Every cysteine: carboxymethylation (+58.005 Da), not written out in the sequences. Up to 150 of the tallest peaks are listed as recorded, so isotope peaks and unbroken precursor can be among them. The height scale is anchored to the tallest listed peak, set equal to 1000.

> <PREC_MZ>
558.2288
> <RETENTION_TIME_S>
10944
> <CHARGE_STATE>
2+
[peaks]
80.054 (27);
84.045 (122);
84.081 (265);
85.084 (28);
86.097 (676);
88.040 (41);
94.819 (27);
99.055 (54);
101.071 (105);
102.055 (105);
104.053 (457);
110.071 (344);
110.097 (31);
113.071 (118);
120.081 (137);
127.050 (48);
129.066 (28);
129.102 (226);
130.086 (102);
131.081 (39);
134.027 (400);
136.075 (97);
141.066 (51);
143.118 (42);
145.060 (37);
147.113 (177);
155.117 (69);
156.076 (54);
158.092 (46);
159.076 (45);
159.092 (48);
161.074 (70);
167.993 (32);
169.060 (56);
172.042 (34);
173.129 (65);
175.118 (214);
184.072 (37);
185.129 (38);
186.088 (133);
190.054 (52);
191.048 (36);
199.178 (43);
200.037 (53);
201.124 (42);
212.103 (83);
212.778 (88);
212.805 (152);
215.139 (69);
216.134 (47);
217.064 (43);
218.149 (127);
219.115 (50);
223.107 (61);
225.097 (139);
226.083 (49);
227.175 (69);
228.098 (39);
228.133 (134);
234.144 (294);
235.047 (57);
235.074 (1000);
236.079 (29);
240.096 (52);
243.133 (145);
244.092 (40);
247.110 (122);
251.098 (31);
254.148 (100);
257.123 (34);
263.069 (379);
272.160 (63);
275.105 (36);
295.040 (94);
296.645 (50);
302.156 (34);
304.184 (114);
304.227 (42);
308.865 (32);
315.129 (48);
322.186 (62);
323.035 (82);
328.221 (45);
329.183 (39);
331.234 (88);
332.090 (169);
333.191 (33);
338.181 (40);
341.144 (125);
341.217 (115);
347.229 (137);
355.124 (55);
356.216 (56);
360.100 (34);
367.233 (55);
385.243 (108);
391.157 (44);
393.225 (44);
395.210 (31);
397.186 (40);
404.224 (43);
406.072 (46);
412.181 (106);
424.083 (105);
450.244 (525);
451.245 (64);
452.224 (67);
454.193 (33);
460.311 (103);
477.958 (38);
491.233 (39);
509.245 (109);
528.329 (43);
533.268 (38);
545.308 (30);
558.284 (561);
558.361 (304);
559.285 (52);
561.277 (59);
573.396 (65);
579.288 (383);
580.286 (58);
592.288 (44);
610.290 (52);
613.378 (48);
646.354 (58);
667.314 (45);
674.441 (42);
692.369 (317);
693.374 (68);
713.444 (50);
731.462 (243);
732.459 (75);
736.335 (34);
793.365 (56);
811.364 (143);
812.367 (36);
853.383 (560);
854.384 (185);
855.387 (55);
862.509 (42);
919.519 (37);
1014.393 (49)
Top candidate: TCCLEGAFR, high
Mods: only the fixed ones | Formula: C45H70N12O17S2 | Monoisotopic mass: 1114.4423 Da | Precursor error: +0.6 ppm | Share of listed intensity explained: 34% | Backbone bonds with an ion: 8 of 8 | Observed mass: 1114.443 Da | Order not shown by the fragments: none
Marked peaks: [(175.118, "y1"), (322.186, "y2"), (393.225, "y3"), (450.244, "y4"), (579.288, "y5"), (692.369, "y6"), (853.383, "y7"), (1014.393, "y8"), (263.069, "b2"), (424.083, "b3"), (158.092, "y1-17"), (561.277, "y5-18"), (406.072, "b3-18"), (235.074, "a2"), (84.045, "imm. E-18"), (86.097, "imm. L/I"), (102.055, "imm. E"), (120.081, "imm. F"), (236.079, "a2 isotope"), (451.245, "y4 isotope"), (580.286, "y5 isotope"), (693.374, "y6 isotope"), (854.384, "y7 isotope"), (855.387, "y7 2nd isotope")]

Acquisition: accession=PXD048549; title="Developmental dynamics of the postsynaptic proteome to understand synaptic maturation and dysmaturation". The study covers Callithrix jacchus and Mus musculus. The sample: health: normal; time: adult; extract: postsynaptic density fraction. Proteolysis: trypsin. These are HCD spectra acquired on Q Exactive HF-X.